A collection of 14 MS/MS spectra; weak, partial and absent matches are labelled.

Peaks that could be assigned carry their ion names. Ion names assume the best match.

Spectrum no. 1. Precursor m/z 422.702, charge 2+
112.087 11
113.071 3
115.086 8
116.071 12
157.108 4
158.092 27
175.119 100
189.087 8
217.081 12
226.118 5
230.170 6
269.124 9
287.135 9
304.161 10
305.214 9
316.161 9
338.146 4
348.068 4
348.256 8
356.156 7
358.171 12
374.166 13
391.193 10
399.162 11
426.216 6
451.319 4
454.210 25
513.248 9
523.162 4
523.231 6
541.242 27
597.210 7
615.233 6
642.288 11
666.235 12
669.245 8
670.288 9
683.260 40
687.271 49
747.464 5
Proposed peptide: unassigned

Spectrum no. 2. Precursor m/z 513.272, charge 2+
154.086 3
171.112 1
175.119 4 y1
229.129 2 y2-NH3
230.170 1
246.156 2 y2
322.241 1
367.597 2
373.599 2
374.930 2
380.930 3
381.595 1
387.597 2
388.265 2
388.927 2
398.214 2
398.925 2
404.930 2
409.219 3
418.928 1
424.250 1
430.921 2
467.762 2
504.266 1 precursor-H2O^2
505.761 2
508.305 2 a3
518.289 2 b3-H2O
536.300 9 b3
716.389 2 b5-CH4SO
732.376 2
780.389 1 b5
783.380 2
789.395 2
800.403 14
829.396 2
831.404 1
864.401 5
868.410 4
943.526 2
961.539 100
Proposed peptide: (tmtpro)-SGSPM(ox)AR
Reliability: 0.45

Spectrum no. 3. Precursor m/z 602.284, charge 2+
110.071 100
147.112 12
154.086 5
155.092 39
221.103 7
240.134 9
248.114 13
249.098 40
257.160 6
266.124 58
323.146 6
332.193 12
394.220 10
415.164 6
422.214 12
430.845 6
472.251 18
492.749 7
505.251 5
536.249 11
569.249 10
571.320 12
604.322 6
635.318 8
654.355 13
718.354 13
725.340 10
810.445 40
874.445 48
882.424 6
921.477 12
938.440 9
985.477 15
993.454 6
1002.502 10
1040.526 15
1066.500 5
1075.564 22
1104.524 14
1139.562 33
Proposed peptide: unidentified

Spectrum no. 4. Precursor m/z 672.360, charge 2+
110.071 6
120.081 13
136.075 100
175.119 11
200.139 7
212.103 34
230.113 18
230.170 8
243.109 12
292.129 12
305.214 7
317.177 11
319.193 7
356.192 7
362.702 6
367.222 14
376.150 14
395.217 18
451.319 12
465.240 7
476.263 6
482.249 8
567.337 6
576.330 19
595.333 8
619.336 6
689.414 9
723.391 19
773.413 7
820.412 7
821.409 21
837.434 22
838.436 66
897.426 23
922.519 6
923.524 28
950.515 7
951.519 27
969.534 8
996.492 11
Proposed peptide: unassigned

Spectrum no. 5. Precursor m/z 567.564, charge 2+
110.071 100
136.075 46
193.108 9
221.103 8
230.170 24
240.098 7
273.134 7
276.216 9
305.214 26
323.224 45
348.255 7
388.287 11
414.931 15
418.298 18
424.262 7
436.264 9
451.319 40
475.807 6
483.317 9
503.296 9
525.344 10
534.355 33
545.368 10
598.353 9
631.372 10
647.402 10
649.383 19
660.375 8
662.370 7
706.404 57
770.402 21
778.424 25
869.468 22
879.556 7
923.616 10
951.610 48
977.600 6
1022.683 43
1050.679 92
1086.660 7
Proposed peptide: unidentified

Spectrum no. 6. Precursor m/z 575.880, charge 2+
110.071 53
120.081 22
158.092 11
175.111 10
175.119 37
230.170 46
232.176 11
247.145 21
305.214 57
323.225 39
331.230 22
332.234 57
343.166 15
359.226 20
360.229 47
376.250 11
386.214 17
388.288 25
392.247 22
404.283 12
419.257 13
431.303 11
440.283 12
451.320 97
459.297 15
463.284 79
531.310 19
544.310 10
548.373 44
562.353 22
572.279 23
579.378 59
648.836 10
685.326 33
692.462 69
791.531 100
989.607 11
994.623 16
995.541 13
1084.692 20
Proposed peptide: unassigned

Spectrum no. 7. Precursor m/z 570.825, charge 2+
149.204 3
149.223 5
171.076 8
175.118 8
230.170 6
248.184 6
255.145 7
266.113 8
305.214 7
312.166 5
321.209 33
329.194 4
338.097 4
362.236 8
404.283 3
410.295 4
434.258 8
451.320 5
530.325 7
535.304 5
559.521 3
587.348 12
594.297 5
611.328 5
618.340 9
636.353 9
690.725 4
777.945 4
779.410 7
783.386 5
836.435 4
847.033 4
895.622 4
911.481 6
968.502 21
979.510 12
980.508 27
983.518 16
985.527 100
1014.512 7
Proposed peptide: unidentified

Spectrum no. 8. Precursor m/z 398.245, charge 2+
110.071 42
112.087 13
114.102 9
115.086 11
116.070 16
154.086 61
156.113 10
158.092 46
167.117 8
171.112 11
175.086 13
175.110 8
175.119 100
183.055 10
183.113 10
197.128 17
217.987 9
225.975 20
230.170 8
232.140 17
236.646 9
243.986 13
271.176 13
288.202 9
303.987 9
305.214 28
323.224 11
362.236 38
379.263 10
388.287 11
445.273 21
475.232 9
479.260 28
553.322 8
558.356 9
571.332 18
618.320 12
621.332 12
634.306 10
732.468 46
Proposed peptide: unidentified

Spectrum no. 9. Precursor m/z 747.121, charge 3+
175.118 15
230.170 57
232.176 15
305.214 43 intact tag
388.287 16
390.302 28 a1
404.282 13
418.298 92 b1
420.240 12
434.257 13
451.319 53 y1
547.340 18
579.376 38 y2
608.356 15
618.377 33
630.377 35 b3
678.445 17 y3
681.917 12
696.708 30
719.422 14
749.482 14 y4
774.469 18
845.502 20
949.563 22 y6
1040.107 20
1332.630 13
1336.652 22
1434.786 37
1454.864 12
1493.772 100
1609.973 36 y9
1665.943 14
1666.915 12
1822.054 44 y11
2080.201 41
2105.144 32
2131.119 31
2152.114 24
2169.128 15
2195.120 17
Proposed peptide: (tmtpro)-LPDLK(tmtpro)DAEAVQK(tmtpro)
Reliability: 0.95
Modifications: a TMTpro tag on the N-terminus, a TMTpro tag on K5 and a TMTpro tag on K12
Bonds covered: 7 of 11
Species: Mus musculus

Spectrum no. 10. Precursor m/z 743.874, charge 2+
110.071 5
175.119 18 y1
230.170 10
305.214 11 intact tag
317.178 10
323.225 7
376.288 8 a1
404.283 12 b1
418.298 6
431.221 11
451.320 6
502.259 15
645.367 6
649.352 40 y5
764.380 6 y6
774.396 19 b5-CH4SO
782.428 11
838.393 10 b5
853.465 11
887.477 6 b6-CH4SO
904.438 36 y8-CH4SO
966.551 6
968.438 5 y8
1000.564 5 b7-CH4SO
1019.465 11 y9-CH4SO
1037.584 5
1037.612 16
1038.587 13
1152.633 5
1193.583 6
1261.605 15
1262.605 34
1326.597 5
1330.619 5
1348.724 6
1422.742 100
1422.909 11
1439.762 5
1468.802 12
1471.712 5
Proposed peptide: [+304.2071]-VDGM[+15.9949]DILC[+45.9877]VR
Reliability: 0.90
Species: Mus musculus

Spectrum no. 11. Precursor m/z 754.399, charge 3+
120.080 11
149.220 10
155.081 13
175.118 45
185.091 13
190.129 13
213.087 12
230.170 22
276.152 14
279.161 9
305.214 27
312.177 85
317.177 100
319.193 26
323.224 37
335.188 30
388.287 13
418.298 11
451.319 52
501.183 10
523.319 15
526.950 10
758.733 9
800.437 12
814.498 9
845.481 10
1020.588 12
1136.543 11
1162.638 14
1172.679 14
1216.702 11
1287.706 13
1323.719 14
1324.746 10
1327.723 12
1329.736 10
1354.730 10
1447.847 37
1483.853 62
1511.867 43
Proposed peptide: no reliable match

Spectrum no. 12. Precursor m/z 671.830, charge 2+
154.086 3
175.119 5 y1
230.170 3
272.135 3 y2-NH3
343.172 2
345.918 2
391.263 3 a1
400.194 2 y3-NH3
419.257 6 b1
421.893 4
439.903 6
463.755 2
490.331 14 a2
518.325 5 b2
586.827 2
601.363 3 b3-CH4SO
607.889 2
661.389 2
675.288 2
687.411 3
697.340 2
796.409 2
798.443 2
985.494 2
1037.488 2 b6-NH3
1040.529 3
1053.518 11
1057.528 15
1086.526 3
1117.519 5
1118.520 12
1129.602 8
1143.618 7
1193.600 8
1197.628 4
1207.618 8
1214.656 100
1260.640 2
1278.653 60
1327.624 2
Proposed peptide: (tmtpro)-NVM(ox)NM(ox)QNR
Reliability: 0.50

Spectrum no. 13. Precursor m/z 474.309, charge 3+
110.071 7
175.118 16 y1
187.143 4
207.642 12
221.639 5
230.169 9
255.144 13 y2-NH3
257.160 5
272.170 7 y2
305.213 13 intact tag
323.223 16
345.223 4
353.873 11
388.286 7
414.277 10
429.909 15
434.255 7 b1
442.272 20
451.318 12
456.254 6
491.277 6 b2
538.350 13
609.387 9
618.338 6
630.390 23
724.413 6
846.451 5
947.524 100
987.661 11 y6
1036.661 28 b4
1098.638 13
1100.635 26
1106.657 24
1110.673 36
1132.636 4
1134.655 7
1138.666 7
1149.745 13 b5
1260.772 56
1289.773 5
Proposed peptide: (tmtpro)-EGLK(tmtpro)LPR
Reliability: 0.80

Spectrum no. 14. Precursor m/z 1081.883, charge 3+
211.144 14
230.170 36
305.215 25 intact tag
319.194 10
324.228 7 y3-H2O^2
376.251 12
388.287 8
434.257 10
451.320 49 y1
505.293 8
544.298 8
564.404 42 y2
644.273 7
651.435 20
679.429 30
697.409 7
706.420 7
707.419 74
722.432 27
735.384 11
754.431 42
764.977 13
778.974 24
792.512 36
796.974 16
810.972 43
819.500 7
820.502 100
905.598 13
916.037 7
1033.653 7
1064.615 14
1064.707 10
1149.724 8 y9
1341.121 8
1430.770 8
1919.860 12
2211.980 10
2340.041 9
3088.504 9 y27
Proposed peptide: [+42.0106]-LPGARC[+45.9877]AYDM[+15.9949]TQTPASVEVAVGGTVTIK[+304.2071]
Reliability: 0.60

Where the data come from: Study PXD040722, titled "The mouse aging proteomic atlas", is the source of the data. Source species: Mus musculus. Protease: trypsin. The experiment used Orbitrap Fusion Lumos as its mass spectrometer.